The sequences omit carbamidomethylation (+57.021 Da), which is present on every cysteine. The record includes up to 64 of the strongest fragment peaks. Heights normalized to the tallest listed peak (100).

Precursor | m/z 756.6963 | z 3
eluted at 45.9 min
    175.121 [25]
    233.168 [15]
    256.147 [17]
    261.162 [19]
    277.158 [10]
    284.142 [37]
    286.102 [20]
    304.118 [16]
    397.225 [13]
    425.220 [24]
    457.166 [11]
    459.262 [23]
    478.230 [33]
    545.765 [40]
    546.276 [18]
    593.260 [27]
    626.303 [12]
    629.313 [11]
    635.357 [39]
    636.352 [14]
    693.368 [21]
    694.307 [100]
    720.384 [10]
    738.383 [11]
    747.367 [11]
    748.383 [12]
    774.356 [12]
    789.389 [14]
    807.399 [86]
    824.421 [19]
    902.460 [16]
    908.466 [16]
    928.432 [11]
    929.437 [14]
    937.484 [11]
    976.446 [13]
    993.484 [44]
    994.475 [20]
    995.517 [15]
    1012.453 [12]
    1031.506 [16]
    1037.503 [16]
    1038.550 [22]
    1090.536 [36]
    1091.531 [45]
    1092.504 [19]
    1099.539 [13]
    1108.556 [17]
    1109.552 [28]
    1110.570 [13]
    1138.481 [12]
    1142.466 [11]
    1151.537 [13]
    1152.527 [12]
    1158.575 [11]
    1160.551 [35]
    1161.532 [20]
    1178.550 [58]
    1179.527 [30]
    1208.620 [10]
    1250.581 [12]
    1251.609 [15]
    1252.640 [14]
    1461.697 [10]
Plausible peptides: {"STVHPIPDEDSPWITDSTDR": "highly likely, 90%"}
Modified residues: none
Chemical formula: C97H146N26O37
Precursor mass error: +14.5 ppm
Bond coverage: 9 of 19
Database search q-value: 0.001
From protein: CD44 antigen (CD44, P16070)
Organism: Homo sapiens
Residues the ladder does not order: S1-H4, P5-I6, P7-S11, S17-D19
Assigned peaks: y(6) (694.307) | y(7) (807.399) | b(11) (1178.550) | y(9) M+1 (1091.531) | y(8) (993.484) | y(9)(2+) (545.765) | b(6) (635.357) | y(9) (1090.536) | y(4) (478.230) | y(5) (593.260) | y(1) (175.121) | b(4) (425.220) | int(TDS) (304.118) | y(7)-H2O (789.389) | a(4) (397.225) | y(8)-NH3 (976.446) | b(13) (1461.697)

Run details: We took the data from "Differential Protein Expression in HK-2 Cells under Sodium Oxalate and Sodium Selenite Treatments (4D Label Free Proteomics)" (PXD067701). The origin of the sample is Homo sapiens. Proteins were subjected to digestion with trypsin. The instrument was Q Exactive, and the fragmentation method was HCD.